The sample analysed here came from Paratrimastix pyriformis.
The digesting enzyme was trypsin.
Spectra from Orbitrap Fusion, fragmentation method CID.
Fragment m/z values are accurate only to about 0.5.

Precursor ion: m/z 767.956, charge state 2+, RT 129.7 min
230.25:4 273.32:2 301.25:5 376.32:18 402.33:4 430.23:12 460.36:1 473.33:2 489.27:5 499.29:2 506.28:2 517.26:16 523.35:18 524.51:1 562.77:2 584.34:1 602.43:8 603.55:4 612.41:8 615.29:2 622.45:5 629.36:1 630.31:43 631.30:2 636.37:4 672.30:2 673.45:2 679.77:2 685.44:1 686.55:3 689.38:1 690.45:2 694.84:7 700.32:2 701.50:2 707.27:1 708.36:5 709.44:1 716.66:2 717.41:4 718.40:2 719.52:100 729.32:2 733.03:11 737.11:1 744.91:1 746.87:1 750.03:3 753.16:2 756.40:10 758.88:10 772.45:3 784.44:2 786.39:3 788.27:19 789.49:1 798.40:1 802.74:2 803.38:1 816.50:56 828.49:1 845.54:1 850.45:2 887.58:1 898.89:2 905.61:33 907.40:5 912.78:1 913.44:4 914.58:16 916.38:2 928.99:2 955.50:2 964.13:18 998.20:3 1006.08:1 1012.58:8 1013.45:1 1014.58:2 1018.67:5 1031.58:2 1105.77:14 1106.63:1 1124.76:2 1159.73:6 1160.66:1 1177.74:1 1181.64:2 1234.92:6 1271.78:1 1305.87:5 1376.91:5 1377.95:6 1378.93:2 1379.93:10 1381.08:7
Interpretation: [TMT6plex]-AESLWPVFK[TMT6plex] (prob. 99%)
Formula: C69[13C]8H117N13[15N]2O17
Monoisotopic mass: 1533.8961 Da
Explained intensity: 63%
Cleavages seen: 8 of 8
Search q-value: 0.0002
Protein: G10 protein (PAPYR_7700, A0ABQ8UCG4)
Residues: 43-51
Species: Paratrimastix pyriformis
Measured neutral mass: 1533.897 Da
Labelled peaks: y1 = 376.32; y2 = 523.35; y3 = 622.45; y4 = 719.52; y5 = 905.61; y6 = 1018.67; y7 = 1105.77; b1 = 301.25; b2 = 430.23; b3 = 517.26; b4 = 630.31; b5 = 816.50; b6 = 913.44; b7 = 1012.58; b8 = 1159.73; y2-NH3 = 506.28; b3-H2O = 499.29; b4-H2O = 612.41; a1 = 273.32; a2 = 402.33; a3 = 489.27; a4 = 602.43; prec-H2O++ = 758.88; y2 iso1 = 524.51; b4 iso1 = 631.30; b7 iso1 = 1013.45; y7 iso1 = 1106.63; b8 iso1 = 1160.66